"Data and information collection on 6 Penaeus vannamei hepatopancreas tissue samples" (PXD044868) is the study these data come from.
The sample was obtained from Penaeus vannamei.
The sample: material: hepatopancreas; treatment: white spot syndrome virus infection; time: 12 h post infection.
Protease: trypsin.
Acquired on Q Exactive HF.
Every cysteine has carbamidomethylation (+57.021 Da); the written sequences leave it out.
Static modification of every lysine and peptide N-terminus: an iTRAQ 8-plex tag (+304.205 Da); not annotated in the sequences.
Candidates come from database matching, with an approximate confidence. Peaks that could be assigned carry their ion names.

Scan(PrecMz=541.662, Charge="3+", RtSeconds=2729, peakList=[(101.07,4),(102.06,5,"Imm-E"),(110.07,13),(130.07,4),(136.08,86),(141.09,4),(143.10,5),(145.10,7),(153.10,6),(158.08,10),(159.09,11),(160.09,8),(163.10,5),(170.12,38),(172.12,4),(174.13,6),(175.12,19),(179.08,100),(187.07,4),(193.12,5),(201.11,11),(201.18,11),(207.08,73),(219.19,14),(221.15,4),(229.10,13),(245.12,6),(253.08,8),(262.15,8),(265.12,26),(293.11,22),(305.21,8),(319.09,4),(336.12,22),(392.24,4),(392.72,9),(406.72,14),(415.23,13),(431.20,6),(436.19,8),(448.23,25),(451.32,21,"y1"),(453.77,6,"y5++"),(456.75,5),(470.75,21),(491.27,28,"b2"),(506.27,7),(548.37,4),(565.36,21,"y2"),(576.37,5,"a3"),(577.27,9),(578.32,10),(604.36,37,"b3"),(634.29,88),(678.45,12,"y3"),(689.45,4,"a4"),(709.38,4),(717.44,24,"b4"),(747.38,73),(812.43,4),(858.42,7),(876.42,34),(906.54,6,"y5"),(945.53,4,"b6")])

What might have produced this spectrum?
GELLPMINK
Match probability: 99%